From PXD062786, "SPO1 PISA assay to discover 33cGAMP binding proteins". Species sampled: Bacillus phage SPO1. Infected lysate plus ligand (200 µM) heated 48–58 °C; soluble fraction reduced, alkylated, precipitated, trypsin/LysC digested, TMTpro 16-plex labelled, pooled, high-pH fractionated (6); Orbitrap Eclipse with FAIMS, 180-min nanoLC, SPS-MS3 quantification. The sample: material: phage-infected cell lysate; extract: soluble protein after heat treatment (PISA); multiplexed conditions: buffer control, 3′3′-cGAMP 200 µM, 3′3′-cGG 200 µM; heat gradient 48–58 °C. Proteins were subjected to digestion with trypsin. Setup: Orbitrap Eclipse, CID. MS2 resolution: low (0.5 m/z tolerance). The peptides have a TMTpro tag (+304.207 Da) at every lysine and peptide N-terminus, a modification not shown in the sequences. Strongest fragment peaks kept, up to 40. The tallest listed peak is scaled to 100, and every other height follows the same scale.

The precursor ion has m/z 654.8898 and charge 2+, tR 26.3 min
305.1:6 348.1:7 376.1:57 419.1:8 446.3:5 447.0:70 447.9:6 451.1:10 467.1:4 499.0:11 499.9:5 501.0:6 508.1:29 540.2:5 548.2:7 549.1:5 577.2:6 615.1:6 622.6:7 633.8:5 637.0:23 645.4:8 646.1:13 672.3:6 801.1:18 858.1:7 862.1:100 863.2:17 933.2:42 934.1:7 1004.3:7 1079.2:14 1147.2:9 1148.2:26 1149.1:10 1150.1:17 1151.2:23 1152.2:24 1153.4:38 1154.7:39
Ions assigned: 348.1 -> a1; 376.1 -> b1; 419.1 -> a2; 447.0 -> b2; 447.9 -> b2 iso1; 451.1 -> y1; 467.1 -> y6 2+; 508.1 -> y2; 637.0 -> y3; 672.3 -> b4; 801.1 -> b5; 858.1 -> b6; 862.1 -> y5; 863.2 -> y5 iso1; 933.2 -> y6; 934.1 -> y6 iso1
Possible identities: {"AAPQEGK": "95%"}
Modified residues: only the fixed ones; Elemental formula: C45[13C]14H99N11[15N]4O17; Calculated mass: 1307.7694 Da; Error: -3.4 ppm; Share of listed intensity explained: 58%; Bond coverage: 5 of 6; Observed mass: 1307.765 Da; Cleavage: one end was not made by the enzyme